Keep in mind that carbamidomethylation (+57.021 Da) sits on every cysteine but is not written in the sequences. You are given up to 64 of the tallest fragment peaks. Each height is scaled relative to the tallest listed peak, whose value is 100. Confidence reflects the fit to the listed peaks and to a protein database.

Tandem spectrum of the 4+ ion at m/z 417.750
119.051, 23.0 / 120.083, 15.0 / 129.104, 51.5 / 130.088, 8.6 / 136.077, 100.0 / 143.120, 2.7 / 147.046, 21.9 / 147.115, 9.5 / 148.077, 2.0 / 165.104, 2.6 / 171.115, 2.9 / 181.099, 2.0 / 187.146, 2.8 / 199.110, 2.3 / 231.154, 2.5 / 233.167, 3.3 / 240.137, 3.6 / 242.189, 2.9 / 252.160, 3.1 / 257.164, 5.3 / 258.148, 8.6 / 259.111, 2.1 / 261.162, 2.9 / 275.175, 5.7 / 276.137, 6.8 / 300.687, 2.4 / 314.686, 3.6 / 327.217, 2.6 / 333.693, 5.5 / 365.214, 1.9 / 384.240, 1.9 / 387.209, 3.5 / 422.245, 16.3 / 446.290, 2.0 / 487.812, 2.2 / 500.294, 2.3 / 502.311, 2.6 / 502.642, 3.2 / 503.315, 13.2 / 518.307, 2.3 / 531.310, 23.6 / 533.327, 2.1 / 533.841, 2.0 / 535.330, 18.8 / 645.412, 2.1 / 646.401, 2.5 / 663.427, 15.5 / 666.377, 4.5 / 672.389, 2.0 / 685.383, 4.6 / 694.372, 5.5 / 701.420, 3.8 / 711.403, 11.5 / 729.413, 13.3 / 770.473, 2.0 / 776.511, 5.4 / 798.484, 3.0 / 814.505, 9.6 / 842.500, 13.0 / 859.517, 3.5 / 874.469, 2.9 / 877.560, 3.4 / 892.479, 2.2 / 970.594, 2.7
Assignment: YGIRGFPTIKIFQK, confident
Modified residues: none; Formula: C81H126N20O18; Calculated monoisotopic mass: 1666.9559 Da; Bond coverage: 9 of 13; Protein's organism: Homo sapiens
Annotation: 120.083 imm. F; 129.104 y1-H2O; 130.088 y1-NH3; 136.077 imm. Y; 143.120 internal GI-CO; 147.115 y1; 171.115 internal GI; 181.099 internal PT-H2O; 199.110 internal PT; 233.167 internal IF-CO; 242.189 internal IK; 257.164 y2-H2O; 258.148 y2-NH3; 261.162 internal IF; 275.175 y2; 276.137 internal FQ; 327.217 internal GIR; 384.240 internal GIRG; 387.209 b7-H2O²⁺; 422.245 y3; 487.812 y8²⁺; 502.311 y13³⁺; 502.642 y13³⁺ M+1; 518.307 y4-NH3; 535.330 y4; 646.401 y5-NH3; 663.427 y5; 666.377 a6; 694.372 b6; 776.511 y6; 874.469 b8-H2O; 877.560 y7; 892.479 b8

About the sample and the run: Sample: Homo sapiens. The digest was prepared with trypsin. Fragmentation | HCD.